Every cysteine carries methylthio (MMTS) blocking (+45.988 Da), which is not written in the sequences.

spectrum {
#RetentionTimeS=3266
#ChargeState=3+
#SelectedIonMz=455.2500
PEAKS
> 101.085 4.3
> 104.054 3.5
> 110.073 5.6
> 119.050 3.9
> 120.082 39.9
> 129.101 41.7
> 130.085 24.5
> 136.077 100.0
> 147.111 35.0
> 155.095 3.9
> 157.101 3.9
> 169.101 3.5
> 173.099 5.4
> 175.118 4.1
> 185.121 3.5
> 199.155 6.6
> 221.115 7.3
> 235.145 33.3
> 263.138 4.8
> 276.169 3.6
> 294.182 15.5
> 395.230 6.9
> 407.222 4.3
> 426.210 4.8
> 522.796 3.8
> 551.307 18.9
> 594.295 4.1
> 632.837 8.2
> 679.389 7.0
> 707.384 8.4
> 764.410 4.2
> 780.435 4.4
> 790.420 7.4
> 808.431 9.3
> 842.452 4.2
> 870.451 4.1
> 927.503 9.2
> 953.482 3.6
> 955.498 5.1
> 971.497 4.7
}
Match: VYGPDRPAITFK [0.99]
Formula: C64H98N16O17
Share of listed intensity explained: 72%
Backbone bonds with an ion: 6 of 11
Residues the ladder does not order: P4-I9
Assigned peaks: 147.111 (y1+), 294.182 (y2+), 395.230 (y3+), 522.796 (y9++), 551.307 (y10++), 632.837 (y11++), 263.138 (b2+), 129.101 (y1-H2O+), 130.085 (y1-NH3+), 276.169 (y2-H2O+), 235.145 (a2+), 426.210 (GPDR internal), 120.082 (immonium F), 136.077 (immonium Y)

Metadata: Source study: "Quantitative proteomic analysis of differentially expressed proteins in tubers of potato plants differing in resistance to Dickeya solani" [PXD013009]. The sample was sourced from Solanum tuberosum. Conditions of this sample: material: tuber tissue. The digesting enzyme was trypsin. MS instrument: Q Exactive.